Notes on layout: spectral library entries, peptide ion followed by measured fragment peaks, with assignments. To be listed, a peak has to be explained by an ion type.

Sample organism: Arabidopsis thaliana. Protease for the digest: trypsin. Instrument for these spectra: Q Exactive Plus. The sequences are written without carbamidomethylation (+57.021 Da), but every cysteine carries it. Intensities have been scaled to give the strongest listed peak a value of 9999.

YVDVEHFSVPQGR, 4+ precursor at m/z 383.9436
    101.071 (Intensität 831) immonium Q
    102.055 (Intensität 340) immonium E
    110.071 (Intensität 1792) immonium H
    112.087 (Intensität 428) immonium R-NH3
    120.080 (Intensität 5009) immonium F
    136.076 (Intensität 9999) immonium Y
    158.092 (Intensität 1220) y1-NH3
    169.096 (Intensität 342) SV-H2O internal
    175.120 (Intensität 2391) y1
    187.109 (Intensität 783) SV internal
    215.113 (Intensität 412) y2-NH3
    220.616 (Intensität 955) y4-NH3 2+
    226.118 (Intensität 763) PQ internal
    229.129 (Intensität 1507) y4 2+
    232.139 (Intensität 3957) y2
    235.143 (Intensität 6010) a2
    263.139 (Intensität 1359) b2
    267.107 (Intensität 470) EH internal
    343.172 (Intensität 3176) y3-NH3
    360.195 (Intensität 3239) y3
    372.170 (Intensität 334) b6 2+
    378.166 (Intensität 452) b3
    440.223 (Intensität 346) y4-NH3
    457.252 (Intensität 3205) y4
    481.201 (Intensität 1151) DVEH internal
    743.345 (Intensität 435) b6
    959.411 (Intensität 445) b8-H2O
    977.446 (Intensität 395) b8
Assignment confidence: 99%

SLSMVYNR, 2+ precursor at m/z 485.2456
    104.053 (Intensität 176) immonium M
    136.075 (Intensität 618) immonium Y
    158.092 (Intensität 116) y1-NH3
    173.127 (Intensität 9999) a2
    175.119 (Intensität 1009) y1
    191.084 (Intensität 775) SM-CO internal
    201.122 (Intensität 2517) b2
    219.079 (Intensität 635) SM internal
    250.119 (Intensität 234) YN-CO internal
    270.143 (Intensität 544) b3-H2O
    272.133 (Intensität 321) y2-NH3
    278.116 (Intensität 191) YN internal
    288.155 (Intensität 727) b3
    318.150 (Intensität 231) SMV internal
    435.201 (Intensität 286) y3-NH3
    452.220 (Intensität 1789) y3
    534.265 (Intensität 146) y4-NH3
    551.295 (Intensität 2297) y4
    682.334 (Intensität 1391) y5
    751.361 (Intensität 161) y6-H2O
    752.339 (Intensität 197) y6-NH3
    769.358 (Intensität 5600) y6
Assignment confidence: 99%

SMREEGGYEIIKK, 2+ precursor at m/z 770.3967
    102.055 (Intensität 350) immonium E
    129.103 (Intensität 9999) y1-H2O
    130.086 (Intensität 1129) y1-NH3
    136.076 (Intensität 867) immonium Y
    147.112 (Intensität 2464) y1
    191.084 (Intensität 150) a2
    242.186 (Intensität 1601) IK internal
    257.196 (Intensität 914) y2-H2O
    258.178 (Intensität 101) y2-NH3
    275.208 (Intensität 3851) y2
    375.178 (Intensität 242) b3
    388.292 (Intensität 1233) y3
    501.379 (Intensität 332) y4
    520.211 (Intensität 872) b9 2+
    576.750 (Intensität 101) b10 2+
    633.261 (Intensität 576) b5
    747.314 (Intensität 118) b7
    761.387 (Intensität 579) p-H2O 2+
    907.519 (Intensität 135) y8
    910.369 (Intensität 447) b8
    1039.408 (Intensität 3462) b9
    1124.496 (Intensität 387) a10
    1152.480 (Intensität 3129) b10
    1165.616 (Intensität 134) y10
    1265.580 (Intensität 4205) b11
    1393.658 (Intensität 642) b12
Assignment confidence: 99%